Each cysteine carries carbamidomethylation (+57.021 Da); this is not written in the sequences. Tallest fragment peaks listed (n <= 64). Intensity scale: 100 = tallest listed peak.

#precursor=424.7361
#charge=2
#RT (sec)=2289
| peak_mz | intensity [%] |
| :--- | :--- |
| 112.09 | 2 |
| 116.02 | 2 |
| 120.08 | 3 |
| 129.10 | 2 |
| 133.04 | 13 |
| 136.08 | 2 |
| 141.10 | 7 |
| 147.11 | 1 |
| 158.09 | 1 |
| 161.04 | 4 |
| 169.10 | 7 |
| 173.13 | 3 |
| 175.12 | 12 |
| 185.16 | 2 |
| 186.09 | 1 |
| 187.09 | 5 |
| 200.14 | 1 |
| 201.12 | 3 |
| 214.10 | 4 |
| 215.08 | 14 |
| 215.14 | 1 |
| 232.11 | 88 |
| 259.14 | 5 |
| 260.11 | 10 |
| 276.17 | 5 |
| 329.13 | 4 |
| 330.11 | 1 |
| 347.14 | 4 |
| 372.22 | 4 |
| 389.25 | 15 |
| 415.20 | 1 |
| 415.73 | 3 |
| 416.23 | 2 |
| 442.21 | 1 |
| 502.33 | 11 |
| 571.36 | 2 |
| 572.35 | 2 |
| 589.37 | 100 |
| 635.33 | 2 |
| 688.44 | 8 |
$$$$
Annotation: 175.12 -> y1 +R; 276.17 -> y2 +T; 389.25 -> y3 +I; 502.33 -> y4 +I; 589.37 -> y5 +S; 688.44 -> y6 +V; 260.11 -> b2 +CV; 347.14 -> b3 +S; 158.09 -> y1-NH3; 259.14 -> y2-NH3; 372.22 -> y3-NH3; 571.36 -> y5-H2O; 329.13 -> b3-H2O; 442.21 -> b4-H2O; 133.04 -> a1; 232.11 -> a2; 415.73 -> prec-H2O++; 173.13 -> int(SI-CO); 201.12 -> int(SI); 215.14 -> int(IT); 112.09 -> imm R-NH3
Interpretation: CVSIITR - high, 99%
PTMs: only the fixed ones
Molecular formula: C35H65N11O11S
Monoisotopic mass: 847.4586 Da
Precursor mass error: -1.1 ppm
Cleavages seen: 6 of 6
Organism: Marchantia polymorpha
Neutral mass: 847.458 Da
Stretches of unproven order: none

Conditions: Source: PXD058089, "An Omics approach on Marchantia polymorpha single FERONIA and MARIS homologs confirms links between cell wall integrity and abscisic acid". Taxonomy: Marchantia polymorpha. Sample conditions: run type: fraction series; material: thallus with rhizoids; pooled conditions: Tak-1, Tak-2, Mpfer-1, Mpmri-1; extract: strong cation exchange fractionation; fraction: SCX fraction 8. Enzymatic digestion was performed using trypsin. Which instrument and fragmentation? Q Exactive Plus and HCD.